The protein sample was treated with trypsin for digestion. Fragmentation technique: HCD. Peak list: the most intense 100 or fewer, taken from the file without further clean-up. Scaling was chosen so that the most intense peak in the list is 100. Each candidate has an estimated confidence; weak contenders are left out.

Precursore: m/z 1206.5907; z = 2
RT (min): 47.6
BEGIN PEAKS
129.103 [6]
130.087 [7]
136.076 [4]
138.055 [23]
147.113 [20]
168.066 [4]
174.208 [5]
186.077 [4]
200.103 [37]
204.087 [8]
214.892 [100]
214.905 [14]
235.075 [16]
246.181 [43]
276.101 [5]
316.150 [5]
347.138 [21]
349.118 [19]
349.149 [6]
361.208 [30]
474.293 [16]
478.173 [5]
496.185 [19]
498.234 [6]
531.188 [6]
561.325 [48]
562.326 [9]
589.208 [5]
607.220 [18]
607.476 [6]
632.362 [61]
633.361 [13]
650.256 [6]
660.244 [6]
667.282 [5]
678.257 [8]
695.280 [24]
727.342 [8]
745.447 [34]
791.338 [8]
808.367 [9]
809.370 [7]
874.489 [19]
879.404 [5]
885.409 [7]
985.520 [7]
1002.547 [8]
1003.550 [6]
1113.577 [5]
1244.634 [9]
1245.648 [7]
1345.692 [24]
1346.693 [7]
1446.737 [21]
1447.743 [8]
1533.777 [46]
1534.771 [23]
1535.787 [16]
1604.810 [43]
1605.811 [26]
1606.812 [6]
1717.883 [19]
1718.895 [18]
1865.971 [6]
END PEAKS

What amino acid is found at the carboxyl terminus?
The residue is lysine (K).

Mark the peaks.
147.113 = y_1 +K; 246.181 = y_2 +V; 361.208 = y_3 +D; 474.293 = y_4 +L; 561.325 = y_5 +S; 632.362 = y_6 +A; 745.447 = y_7 +I; 874.489 = y_8 +E; 1002.547 = y_9 +Q; 1345.692 = y_12 +TNQ; 1446.737 = y_13 +T; 1533.777 = y_14 +S; 1604.810 = y_15 +A; 1717.883 = y_16 +L; 200.103 = b_2 +AQ; 347.138 = b_3 +M(+15.99); 695.280 = b_6 +SNF; 808.367 = b_7 +L; 879.404 = b_8 +A; 129.103 = y_1-H2O; 130.087 = y_1-NH3; 985.520 = y_9-NH3; 1113.577 = y_10-NH3; 531.188 = b_5-NH3; 678.257 = b_6-NH3; 791.338 = b_7-NH3; 235.075 = internal M(+15.99)S; 276.101 = internal QM(+15.99); 316.150 = internal SLD; 349.118 = internal M(+15.99)SN; 349.149 = internal SNF; 496.185 = internal M(+15.99)SNF; 562.326 = y_5 iso1; 633.361 = y_6 iso1; 809.370 = b_7 iso1; 1003.550 = y_9 iso1; 1346.693 = y_12 iso1; 1447.743 = y_13 iso1; 1534.771 = y_14 iso1; 1535.787 = y_14 iso2; 1605.811 = y_15 iso1; 1606.812 = y_15 iso2; 1718.895 = y_16 iso1

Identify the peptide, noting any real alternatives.
AQM(+15.99)SNFLASTTNQQEIASLDVK
ID confidence: 99%
Other candidates: nothing close

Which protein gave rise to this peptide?
SWI/SNF-related matrix-associated actin-dependent regulator of chromatin subfamily D member 2 (SMARCD2, Q92925, Homo sapiens), residues 418 to 439.

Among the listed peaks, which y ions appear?
y1, y2, y3, y4, y5, y6, y7, y8, y9, y12, y13, y14, y15 and y16.

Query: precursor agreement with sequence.
Since the calculated m/z is 1206.5892, the error works out to +1.2 ppm.

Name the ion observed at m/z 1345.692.
The peak at m/z 1345.692 is the ion y_12, which here means the last 12 residues (TNQQEIASLDVK), charge 1+.